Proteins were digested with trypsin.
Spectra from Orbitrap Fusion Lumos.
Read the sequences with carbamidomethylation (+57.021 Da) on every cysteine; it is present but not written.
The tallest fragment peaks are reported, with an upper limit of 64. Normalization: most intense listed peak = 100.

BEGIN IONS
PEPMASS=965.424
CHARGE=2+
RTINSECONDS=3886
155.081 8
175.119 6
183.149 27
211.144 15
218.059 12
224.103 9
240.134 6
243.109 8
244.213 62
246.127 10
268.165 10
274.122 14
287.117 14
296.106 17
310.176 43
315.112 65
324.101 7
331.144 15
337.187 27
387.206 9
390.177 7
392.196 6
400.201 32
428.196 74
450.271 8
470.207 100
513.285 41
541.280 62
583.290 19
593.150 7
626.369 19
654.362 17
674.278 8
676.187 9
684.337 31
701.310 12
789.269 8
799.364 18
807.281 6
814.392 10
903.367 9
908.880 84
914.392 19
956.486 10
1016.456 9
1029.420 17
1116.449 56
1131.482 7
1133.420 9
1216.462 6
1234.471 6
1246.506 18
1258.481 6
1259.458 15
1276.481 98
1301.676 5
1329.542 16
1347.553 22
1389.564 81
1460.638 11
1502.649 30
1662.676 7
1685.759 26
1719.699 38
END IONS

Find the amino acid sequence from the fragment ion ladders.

At charge 2+, a precursor m/z of 965.424 gives a neutral mass of 1928.833 Da.

y series read C-terminus first; origin at water plus a proton (19.018):
y2 310.176: +291.158 = possibly K + Y
y3 470.207: +160.031 = C(+57.02)
y4 583.290: +113.083 = L/I
y5 684.337: +101.047 = T
y6 799.364: +115.027 = D
y7 914.392: +115.028 = D
y8 1029.420: +115.028 = D
y9 1116.449: +87.029 = S
y10 1276.481: +160.032 = C(+57.02)
y11 1389.564: +113.083 = L/I
y12 1502.649: +113.085 = L/I
y13 1662.676: +160.027 = C(+57.02)
y14 1719.699: +57.023 = G
Between the last y ion and the whole peptide (MH+): 210.14 = possibly L/I + P

b series, read from the N-terminus, beginning at a proton (1.007):
b2 211.144: +210.137 = possibly L/I + P
b3 268.165: +57.021 = G
b4 428.196: +160.031 = C(+57.02)
b5 541.280: +113.084 = L/I
b6 654.362: +113.082 = L/I
b7 814.392: +160.030 = C(+57.02)
b9 1016.456: +202.064 = possibly A + M, or D + S
b10 1131.482: +115.026 = D
b11 1246.506: +115.024 = D
b12 1347.553: +101.047 = T
b13 1460.638: +113.085 = L/I
MH+ minus water minus the last b ion: 451.19 = residues left unassigned

Putting the steps together: (210.137 Da)GCLLCSDDDTLC(291.158 Da). This is not a full sequence. L = Leu or Ile.

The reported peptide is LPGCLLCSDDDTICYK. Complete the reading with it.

LP accounts for the 210.137 gap (calc. 210.137).
YK accounts for the 291.158 gap (calc. 291.158).
Whole peptide: calculated 1928.832 Da, measured 1928.833.

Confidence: secure
Ion assignments:
internal PG 155.081
a(2) 183.149
b(2) 211.144
internal GC 218.059
internal CL-CO 246.127
b(3) 268.165
internal CL 274.122
internal CY-CO 296.106
y(2) 310.176
internal PGC 315.112
internal CY 324.101
internal GCL 331.144
internal CLL 387.206
a(4) 400.201
b(4) 428.196
y(3) 470.207
a(5) 513.285
b(5) 541.280
y(4) 583.290
a(6) 626.369
b(6) 654.362
y(5) 684.337
internal PGCLLC 701.310
y(6) 799.364
b(7) 814.392
y(15)++ 908.880
y(7) 914.392
b(9) 1016.456
y(8) 1029.420
y(9) 1116.449
b(10) 1131.482
b(11) 1246.506
y(10)-H2O 1258.481
y(10)-NH3 1259.458
y(10) 1276.481
b(12)-H2O 1329.542
b(12) 1347.553
y(11) 1389.564
b(13) 1460.638
y(12) 1502.649
y(13) 1662.676
y(14) 1719.699